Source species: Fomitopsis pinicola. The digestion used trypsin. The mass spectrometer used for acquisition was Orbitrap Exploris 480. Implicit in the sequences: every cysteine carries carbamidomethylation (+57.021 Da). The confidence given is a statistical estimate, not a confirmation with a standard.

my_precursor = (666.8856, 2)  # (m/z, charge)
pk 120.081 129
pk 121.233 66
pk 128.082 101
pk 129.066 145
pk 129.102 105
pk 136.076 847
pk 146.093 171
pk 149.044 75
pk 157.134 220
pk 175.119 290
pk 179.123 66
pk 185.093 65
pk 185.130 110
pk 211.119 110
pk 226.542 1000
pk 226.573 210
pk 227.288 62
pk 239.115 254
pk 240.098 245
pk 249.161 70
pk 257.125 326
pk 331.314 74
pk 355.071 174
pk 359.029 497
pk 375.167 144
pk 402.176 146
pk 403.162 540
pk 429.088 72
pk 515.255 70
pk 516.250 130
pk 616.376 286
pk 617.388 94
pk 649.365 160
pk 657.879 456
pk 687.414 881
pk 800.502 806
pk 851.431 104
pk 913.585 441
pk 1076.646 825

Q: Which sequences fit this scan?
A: QQYLLATQLVR [confident, 99%]

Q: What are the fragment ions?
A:
- 175.12: y1
- 616.38: y5
- 687.41: y6
- 800.50: y7
- 913.59: y8
- 1076.65: y9
- 257.13: b2
- 239.12: b2-H2O
- 240.10: b2-NH3
- 402.18: b3-H2O
- 403.16: b3-NH3
- 516.25: b4-NH3
- 657.88: prec-H2O(2+)
- 157.13: LA-CO internal
- 185.13: LA internal
- 136.08: immonium Y

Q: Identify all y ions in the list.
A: y1, y5, y6, y7, y8 and y9.

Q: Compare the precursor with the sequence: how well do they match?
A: Since the calculated m/z is 666.8853, the error works out to +0.4 ppm.

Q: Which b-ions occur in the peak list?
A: b2.